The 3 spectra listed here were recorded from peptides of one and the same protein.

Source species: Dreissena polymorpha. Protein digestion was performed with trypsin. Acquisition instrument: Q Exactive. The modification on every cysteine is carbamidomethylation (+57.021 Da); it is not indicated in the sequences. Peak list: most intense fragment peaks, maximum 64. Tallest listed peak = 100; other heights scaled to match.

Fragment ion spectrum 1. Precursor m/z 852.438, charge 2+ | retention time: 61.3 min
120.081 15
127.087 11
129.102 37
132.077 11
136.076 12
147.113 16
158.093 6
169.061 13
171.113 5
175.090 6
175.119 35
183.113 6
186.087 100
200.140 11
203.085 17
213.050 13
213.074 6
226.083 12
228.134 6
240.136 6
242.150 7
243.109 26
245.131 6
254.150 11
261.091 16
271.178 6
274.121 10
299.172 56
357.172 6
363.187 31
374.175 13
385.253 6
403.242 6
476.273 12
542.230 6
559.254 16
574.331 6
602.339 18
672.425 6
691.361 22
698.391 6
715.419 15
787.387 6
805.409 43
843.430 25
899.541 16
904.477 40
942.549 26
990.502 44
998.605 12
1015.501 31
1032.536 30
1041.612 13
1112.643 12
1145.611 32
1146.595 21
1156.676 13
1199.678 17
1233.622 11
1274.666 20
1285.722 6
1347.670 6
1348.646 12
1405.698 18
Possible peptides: {"ANIMEIQVNGGTISEK": "firm"}
Peaks accounted for: y1-H2O = 129.102, y1 = 147.113, a2 = 158.093, b2-NH3 = 169.061, b2 = 186.087, int. NI-CO = 200.140, int. NI = 228.134, int. IQ = 242.150, int. IM = 245.131, int. ME = 261.091, a3 = 271.178, b3 = 299.172, y3 = 363.187, int. IME = 374.175, y4 = 476.273, b5-NH3 = 542.230, b5 = 559.254, y7 = 691.361, y8-H2O = 787.387, y8 = 805.409, precursor-H2O++ = 843.430, y9 = 904.477, y10-NH3 = 1015.501, y10 = 1032.536, y11 = 1145.611, y12 = 1274.666, y13 = 1405.698

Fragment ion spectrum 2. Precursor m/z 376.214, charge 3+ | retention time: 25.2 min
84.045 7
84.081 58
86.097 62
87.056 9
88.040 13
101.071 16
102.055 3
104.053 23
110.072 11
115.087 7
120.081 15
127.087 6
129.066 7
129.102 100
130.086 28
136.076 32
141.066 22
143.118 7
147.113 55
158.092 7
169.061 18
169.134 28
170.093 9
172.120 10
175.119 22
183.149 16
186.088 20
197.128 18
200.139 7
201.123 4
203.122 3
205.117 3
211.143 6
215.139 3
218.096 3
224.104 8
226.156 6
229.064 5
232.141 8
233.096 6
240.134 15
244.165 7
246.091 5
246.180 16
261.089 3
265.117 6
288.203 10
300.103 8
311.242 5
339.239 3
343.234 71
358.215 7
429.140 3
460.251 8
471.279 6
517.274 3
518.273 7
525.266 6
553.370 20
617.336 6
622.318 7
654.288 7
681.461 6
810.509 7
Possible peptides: {"ANMEKPIPVK": "firm"}
Peaks accounted for: imm(E-H2O) = 84.045, imm(K-NH3) = 84.081, imm(L/I) = 86.097, imm(N) = 87.056, imm(E) = 102.055, imm(M) = 104.053, y1-H2O = 129.102, y1-NH3 = 130.086, y1 = 147.113, a2 = 158.092, b2-NH3 = 169.061, y3++ = 172.120, b2 = 186.088, y2 = 246.180, b3-NH3 = 300.103, int. KPI = 339.239, y3 = 343.234, b4-NH3 = 429.140, y8++ = 471.279, y5 = 553.370, b6-NH3 = 654.288, y6 = 681.461, y7 = 810.509

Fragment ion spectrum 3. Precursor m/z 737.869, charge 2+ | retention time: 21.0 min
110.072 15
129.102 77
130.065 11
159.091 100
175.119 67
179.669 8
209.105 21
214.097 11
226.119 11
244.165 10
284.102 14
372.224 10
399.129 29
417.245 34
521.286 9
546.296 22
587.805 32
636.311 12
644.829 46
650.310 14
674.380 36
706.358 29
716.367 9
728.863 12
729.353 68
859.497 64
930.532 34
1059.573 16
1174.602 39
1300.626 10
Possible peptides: {"WNDEAGKKEIER": "firm"}
Peaks accounted for: imm(W) = 159.091, y1 = 175.119, b2-NH3 = 284.102, b3-NH3 = 399.129, y3 = 417.245, y9-H2O++ = 521.286, y10++ = 587.805, y11-NH3++ = 636.311, y11++ = 644.829, y5 = 674.380, precursor-H2O++ = 728.863, precursor-NH3++ = 729.353, y7 = 859.497, y8 = 930.532, y9 = 1059.573, y10 = 1174.602, b11 = 1300.626

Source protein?
Ribosomal protein L3 (DPMN_024036, A0A9D4LP06).

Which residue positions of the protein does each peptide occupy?
WNDEAGKKEIER (137-148), ANIMEIQVNGGTISEK (178-193), ANMEKPIPVK (199-208).

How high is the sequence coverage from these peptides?
9% coverage, from 38 of 403 residues.